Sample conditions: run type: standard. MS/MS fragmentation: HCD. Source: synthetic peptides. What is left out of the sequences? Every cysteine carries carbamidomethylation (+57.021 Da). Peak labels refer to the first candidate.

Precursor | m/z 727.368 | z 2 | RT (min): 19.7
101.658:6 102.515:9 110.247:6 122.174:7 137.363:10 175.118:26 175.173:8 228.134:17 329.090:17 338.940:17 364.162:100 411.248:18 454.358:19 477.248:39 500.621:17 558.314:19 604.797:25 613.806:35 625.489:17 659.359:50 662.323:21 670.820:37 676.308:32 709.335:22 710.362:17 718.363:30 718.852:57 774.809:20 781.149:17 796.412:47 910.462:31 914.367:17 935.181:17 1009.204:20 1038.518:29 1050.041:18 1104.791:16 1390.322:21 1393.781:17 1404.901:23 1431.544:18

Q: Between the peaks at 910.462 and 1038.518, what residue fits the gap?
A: Here the gap is 128.056, a match for glutamine (Q) with its residue mass of 128.059.

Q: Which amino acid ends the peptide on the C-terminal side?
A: Arginine, R.

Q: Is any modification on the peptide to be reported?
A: No, none to report.

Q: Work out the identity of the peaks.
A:
ion	m/z
y1 +R	175.118
y3 +HV	411.248
y4 +F	558.314
y5 +T	659.359
y6 +H	796.412
y7 +N	910.462
y8 +Q	1038.518
y10^2 +ST	613.806
y11^2 +N	670.820
b2 +LN	228.134
y10-H2O^2	604.797
precursor-H2O^2	718.363
precursor-NH3^2	718.852

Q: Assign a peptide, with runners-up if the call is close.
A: LNSTQNHTFHVR, probability 99%